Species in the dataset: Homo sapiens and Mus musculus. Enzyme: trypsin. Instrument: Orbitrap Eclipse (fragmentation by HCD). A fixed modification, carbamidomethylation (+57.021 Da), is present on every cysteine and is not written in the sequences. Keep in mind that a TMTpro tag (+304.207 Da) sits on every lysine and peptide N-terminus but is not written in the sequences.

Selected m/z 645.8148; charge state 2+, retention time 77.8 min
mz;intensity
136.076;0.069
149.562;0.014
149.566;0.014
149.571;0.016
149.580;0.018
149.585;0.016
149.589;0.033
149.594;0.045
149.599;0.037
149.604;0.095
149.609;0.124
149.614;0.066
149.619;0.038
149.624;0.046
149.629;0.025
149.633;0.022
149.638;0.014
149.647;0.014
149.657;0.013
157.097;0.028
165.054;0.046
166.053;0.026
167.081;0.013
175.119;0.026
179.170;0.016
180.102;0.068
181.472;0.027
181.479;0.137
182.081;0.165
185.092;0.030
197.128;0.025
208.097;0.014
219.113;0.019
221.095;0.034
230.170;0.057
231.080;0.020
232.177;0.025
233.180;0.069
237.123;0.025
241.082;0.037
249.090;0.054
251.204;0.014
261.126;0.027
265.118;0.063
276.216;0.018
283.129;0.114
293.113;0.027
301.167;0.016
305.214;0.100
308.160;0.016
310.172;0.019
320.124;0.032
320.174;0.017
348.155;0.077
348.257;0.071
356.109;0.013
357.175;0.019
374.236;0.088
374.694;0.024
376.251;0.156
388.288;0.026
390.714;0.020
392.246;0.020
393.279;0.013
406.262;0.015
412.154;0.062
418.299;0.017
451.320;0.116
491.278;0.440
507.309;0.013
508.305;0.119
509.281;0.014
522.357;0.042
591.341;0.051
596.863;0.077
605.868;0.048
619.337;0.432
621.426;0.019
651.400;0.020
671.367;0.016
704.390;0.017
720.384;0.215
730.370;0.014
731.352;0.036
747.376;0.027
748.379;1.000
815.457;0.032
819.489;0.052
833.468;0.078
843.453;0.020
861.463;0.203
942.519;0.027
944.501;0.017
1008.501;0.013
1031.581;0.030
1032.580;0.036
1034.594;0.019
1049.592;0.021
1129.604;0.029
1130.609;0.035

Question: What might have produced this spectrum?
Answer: ADQELM(+15.99)TY, 99%

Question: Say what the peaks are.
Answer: 136.076 -> imm Y, 182.081 -> y1, 221.095 -> internal-M(+15.99)T-CO, 231.080 -> internal-M(+15.99)T-H2O, 249.090 -> internal-M(+15.99)T, 261.126 -> internal-LM(+15.99), 265.118 -> y2-H2O, 283.129 -> y2, 305.214 -> intact tag, 348.257 -> a1, 376.251 -> b1, 412.154 -> y3-H2O, 491.278 -> b2, 591.341 -> a3, 619.337 -> b3, 720.384 -> a4, 730.370 -> b4-H2O, 731.352 -> b4-NH3, 748.379 -> b4, 833.468 -> a5, 843.453 -> b5-H2O, 861.463 -> b5, 944.501 -> b6-CH4SO, 1008.501 -> b6

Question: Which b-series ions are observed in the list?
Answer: b1, b2, b3, b4, b5 and b6.

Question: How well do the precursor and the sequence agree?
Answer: Computed m/z 645.8140, giving +1.3 ppm error.

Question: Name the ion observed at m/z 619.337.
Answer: The signal at m/z 619.337 is annotated b3: the first 3 residues (ADQ), charge 1+.

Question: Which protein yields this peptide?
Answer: Guanine nucleotide-binding protein G(I)/G(S)/G(T) subunit beta-1 (GNB1, P62873, Homo sapiens), residues 257 to 264 (shared; other genes: 1).